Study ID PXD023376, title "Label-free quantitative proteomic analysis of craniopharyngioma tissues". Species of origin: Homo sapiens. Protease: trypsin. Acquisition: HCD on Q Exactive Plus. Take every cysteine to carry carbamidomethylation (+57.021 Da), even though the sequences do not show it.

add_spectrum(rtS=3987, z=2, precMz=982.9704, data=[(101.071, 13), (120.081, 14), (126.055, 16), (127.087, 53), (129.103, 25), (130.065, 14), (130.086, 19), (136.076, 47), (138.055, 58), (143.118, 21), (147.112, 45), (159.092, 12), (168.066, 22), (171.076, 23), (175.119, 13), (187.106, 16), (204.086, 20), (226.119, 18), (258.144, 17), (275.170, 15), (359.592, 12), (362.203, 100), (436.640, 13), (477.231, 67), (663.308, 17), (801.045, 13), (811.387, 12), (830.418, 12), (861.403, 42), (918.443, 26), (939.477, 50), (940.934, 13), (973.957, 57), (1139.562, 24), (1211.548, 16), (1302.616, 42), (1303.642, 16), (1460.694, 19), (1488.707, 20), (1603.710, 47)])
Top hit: AVTELGRPDAEYWN(deam)SQK, probability 0.85
Theoretical neutral mass: 1963.9276 Da | Share of listed intensity explained: 58% | Backbone bonds with an ion: 7 of 16 | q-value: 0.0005 | Stretches of unproven order: A1-D9, A10-E11
Assigned peaks: 101.071: immonium Q | 129.103: y1-18 | 130.086: y1-17 | 136.076: immonium Y | 143.118: a2 | 147.112: y1 | 159.092: immonium W | 258.144: y2-17 | 275.170: y2 | 362.203: y3 | 477.231: y4 | 663.308: y5 | 939.477: b9 | 973.957: prec-18^2 | 1139.562: b11 | 1302.616: b12 | 1488.707: b13 | 1603.710: b14